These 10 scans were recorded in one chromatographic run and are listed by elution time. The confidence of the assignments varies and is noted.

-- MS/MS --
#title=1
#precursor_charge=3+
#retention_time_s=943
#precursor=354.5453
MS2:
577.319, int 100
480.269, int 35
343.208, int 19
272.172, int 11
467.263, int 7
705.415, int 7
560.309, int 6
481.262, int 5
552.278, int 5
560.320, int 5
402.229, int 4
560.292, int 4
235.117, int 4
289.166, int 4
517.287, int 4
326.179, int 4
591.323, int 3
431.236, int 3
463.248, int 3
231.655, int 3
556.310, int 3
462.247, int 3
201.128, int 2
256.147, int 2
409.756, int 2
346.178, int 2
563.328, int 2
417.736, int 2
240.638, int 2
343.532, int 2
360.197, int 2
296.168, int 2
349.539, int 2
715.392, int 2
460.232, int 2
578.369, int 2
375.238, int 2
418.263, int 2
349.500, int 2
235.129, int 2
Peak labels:
235.12: int(PH)
240.64: y4 2+
272.17: y2
289.17: y5 2+
326.18: y3-NH3
343.21: y3
409.76: y7 2+
463.25: y4-NH3
467.26: y8 2+
480.27: y4
560.29: y5-NH3
577.32: y5
705.42: y6
Peptide candidates:
1. KDLKPHAPR	99%
Backbone bonds with an ion: 7 of 8

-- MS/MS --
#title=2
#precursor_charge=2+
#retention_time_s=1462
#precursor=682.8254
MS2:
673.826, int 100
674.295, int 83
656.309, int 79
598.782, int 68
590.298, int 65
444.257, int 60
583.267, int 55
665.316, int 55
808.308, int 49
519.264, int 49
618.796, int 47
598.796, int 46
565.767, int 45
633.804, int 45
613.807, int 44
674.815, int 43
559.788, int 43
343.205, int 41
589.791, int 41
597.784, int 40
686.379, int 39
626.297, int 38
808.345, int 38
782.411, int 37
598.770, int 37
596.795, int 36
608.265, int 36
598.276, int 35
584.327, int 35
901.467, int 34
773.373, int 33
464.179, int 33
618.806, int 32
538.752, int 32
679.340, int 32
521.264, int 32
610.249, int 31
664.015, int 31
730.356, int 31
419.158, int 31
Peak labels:
343.21: y3
444.26: y4
464.18: b4
673.83: precursor-H2O 2+
686.38: y6
808.31: b7
901.47: y8
Peptide candidates:
1. YNGESQEITPAR	90%
Backbone bonds with an ion: 5 of 11

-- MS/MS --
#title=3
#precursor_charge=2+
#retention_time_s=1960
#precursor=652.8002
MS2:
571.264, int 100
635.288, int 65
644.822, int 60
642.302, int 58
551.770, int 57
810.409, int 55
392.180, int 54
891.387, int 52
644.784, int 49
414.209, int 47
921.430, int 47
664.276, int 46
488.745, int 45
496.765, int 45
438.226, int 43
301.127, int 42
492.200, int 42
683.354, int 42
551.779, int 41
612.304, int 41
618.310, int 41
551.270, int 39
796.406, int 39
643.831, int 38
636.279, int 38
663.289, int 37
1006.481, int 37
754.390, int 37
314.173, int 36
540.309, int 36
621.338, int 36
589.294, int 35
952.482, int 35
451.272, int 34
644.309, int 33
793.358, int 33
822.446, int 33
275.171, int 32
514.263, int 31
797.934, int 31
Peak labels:
301.13: b2
414.21: b3
571.26: y9 2+
642.30: b5
663.29: y5
891.39: y7
Peptide candidates:
1. YHLNNPMMER	90%
Backbone bonds with an ion: 4 of 9

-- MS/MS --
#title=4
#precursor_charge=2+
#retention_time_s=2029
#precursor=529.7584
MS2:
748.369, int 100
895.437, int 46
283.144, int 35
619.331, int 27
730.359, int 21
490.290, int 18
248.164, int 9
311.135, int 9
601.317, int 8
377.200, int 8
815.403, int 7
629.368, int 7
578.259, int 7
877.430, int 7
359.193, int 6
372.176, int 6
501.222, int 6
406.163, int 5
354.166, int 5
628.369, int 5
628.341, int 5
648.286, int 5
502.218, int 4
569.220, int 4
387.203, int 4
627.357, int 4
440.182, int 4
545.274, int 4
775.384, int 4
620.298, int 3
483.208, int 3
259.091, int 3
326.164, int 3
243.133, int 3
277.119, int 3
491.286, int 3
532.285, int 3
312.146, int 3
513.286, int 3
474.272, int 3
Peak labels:
243.13: int(EL)
248.16: y2
259.09: int(EE)
277.12: int(FE)
283.14: a2
311.14: b2
354.17: int(EEL-H2O)
359.19: y3-H2O
372.18: int(EEL)
377.20: y3
440.18: b3
490.29: y4
569.22: b4
601.32: y5-H2O
619.33: y5
730.36: y6-H2O
748.37: y6
877.43: y7-H2O
895.44: y7
Peptide candidates:
1. YFEELETK	99%
Backbone bonds with an ion: 6 of 7

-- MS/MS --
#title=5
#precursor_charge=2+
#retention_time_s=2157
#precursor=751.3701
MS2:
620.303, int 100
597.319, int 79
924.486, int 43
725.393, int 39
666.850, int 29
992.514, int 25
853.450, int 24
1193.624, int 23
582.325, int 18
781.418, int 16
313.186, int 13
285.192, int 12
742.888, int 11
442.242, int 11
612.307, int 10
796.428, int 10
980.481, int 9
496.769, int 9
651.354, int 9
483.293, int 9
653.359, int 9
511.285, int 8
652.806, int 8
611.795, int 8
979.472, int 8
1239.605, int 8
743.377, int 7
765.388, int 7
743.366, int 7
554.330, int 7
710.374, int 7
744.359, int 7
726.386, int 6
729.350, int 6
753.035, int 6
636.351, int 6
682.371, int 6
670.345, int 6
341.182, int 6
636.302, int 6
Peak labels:
611.80: y10-NH3 2+
620.30: y10 2+
979.47: y8
980.48: y8 iso1
1239.61: y10
Peptide candidates:
1. YVPYSQEQVFNK	60%

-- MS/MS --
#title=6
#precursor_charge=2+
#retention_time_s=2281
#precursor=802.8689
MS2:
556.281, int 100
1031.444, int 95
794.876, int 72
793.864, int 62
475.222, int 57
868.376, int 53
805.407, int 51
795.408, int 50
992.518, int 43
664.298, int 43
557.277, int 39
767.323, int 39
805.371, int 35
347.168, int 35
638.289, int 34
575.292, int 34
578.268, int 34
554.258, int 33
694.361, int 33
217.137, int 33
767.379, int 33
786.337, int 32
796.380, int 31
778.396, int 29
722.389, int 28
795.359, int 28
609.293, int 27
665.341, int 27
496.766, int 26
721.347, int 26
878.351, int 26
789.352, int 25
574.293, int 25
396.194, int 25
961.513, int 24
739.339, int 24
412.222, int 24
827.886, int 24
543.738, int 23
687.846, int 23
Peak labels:
217.14: a2
347.17: y3
475.22: b4
556.28: b5-H2O
574.29: b5
638.29: y5
767.32: y6
793.86: precursor-H2O 2+
868.38: y7
1031.44: y8
Peptide candidates:
1. MLETVYTEYQGDR	99%
Backbone bonds with an ion: 6 of 12

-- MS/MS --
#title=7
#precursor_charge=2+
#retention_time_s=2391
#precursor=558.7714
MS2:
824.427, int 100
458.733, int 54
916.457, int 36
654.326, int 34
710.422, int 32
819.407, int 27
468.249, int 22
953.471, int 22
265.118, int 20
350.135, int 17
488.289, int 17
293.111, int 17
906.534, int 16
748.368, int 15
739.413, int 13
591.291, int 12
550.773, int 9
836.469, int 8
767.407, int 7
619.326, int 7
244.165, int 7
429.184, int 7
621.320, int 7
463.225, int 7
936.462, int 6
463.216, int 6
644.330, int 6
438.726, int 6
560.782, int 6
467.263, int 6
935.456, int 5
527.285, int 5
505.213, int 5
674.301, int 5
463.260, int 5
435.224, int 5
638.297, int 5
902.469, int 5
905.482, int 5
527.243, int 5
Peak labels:
265.12: a2
293.11: b2
350.14: b3
435.22: a4
463.22: b4
468.25: y4
654.33: y5
767.41: y6
824.43: y7
935.46: y8-H2O
936.46: y8-NH3
953.47: y8
Peptide candidates:
1. YEGLWYASK	99%
Backbone bonds with an ion: 5 of 8

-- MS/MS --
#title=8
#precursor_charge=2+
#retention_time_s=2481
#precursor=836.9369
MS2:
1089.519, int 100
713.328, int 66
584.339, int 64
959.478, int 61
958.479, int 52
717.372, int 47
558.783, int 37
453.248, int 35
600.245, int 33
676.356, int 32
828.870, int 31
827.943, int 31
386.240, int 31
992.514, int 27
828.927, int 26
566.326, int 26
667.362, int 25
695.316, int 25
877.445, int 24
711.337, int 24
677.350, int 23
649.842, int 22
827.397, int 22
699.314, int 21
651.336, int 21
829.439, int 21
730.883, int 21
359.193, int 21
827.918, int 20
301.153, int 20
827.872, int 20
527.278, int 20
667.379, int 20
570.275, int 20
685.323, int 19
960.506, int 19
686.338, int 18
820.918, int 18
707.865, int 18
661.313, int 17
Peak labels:
301.15: b3
453.25: b5-H2O
566.33: b6-H2O
584.34: b6
827.92: precursor-H2O 2+
877.45: y8
1089.52: y10
Peptide candidates:
1. VNSIGIPDPDNAYAVK	30%
2. VNSIGLPDPDNAYAVK	30%

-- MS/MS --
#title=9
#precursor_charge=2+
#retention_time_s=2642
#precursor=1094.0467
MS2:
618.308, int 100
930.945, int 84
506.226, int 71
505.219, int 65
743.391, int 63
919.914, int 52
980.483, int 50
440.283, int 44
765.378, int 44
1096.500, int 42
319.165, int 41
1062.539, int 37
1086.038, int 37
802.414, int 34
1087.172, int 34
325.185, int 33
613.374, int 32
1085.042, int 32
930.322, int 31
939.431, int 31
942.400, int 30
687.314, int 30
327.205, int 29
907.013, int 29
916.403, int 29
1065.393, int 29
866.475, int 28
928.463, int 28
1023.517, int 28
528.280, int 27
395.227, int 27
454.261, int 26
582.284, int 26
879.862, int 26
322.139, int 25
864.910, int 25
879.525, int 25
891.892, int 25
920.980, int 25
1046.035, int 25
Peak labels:
319.17: y3
327.21: b3
440.28: b4
505.22: y5
618.31: y6
743.39: b7
765.38: y7
930.95: y17 2+
980.48: y18 2+
1062.54: b10-H2O
1085.04: precursor-H2O 2+
Peptide candidates:
1. INVLTSDAHEQTLFLGEDGK	90%
Backbone bonds with an ion: 8 of 19

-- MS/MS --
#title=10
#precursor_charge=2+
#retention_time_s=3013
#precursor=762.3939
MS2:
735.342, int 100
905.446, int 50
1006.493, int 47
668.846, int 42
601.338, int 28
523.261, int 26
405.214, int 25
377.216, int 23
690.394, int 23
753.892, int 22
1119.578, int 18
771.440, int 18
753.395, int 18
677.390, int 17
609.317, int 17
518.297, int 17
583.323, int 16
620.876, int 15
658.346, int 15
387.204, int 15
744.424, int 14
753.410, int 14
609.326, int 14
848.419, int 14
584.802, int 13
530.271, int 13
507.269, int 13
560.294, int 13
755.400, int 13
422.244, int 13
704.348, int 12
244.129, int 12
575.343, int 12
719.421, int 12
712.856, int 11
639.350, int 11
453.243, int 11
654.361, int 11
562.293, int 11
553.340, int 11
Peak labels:
377.22: a4
387.20: b4-H2O
405.21: b4
518.30: b5
523.26: y4
560.29: y10 2+
601.34: b6-H2O
735.34: y6
753.40: precursor-H2O 2+
753.89: precursor-H2O 2+ iso1
771.44: b8-H2O
848.42: y7
905.45: y8
1006.49: y9
1119.58: y10
Peptide candidates:
1. SLGFLTGLPDNYAR	90%
Backbone bonds with an ion: 6 of 13

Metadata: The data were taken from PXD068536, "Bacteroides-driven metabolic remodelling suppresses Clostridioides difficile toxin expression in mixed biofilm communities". The origin of the sample is Phocaeicola dorei CL02T00C15. Conditions of this sample: strain: CL02T00C15; medium: SAB+ broth. The protease used was trypsin. Measurements were performed with timsTOF Pro as the instrument.